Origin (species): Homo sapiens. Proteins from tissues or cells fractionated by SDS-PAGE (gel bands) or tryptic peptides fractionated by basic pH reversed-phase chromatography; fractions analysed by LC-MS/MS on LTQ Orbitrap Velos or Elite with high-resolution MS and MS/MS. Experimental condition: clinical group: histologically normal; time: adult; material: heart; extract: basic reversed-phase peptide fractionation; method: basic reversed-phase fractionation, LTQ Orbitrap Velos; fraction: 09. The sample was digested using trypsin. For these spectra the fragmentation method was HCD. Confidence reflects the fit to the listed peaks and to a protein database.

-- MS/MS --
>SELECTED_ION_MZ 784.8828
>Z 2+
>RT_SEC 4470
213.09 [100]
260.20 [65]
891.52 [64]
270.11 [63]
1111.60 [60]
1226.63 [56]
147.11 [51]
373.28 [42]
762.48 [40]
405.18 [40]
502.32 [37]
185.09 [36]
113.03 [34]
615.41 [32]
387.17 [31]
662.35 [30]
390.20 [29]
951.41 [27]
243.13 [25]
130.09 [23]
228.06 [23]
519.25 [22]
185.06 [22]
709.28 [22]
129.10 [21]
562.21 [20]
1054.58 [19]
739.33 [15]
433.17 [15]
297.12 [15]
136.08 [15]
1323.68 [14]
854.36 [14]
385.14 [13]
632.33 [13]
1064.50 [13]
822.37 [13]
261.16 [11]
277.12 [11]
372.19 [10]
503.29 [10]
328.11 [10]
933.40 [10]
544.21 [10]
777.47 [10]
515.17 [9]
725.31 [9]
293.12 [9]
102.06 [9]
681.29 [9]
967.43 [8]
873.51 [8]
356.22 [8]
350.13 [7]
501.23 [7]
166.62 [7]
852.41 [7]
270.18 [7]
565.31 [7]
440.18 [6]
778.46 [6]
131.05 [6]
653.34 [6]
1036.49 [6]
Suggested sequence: (carb)-SDPDGYEFLEILK
Match confidence: 99%
Modified residues: carbamylation on the N-terminus | Formula: C71H105N15O25 | Monoisotopic mass: 1567.7406 Da | Mass error: +6.7 ppm | Intensity explained: 76% | From protein: Calsequestrin-2 (CASQ2, O14958) | Residues: 277-289 | Order taken from the database: none
Identified fragments: E immonium = 102.06, y1-18 = 129.10, y1-17 = 130.09, b1 = 131.05, Y immonium = 136.08, y1 = 147.11, internal DP-28 = 185.09, internal DP = 213.09, b2-18 = 228.06, internal LE = 243.13, y2 = 260.20, internal FL = 261.16, internal PDG = 270.11, internal EF = 277.12, internal YE = 293.12, internal DPD = 328.11, internal GYE = 350.13, internal LEI = 356.22, internal EFL-18 = 372.19, y3 = 373.28, internal DPDG = 385.14, internal EFL = 390.20, internal PDGY = 433.17, internal YEF = 440.18, y4 = 502.32, internal FLEI = 503.29, b5 = 515.17, internal EFLE = 519.25, internal PDGYE = 562.21, y5 = 615.41, y11-18^2+ = 653.34, y11^2+ = 662.35, internal PDGYEF = 709.28, y6 = 762.48, y7-18 = 873.51, y7 = 891.52, y8 = 1054.58, y9 = 1111.60, y10 = 1226.63, y11 = 1323.68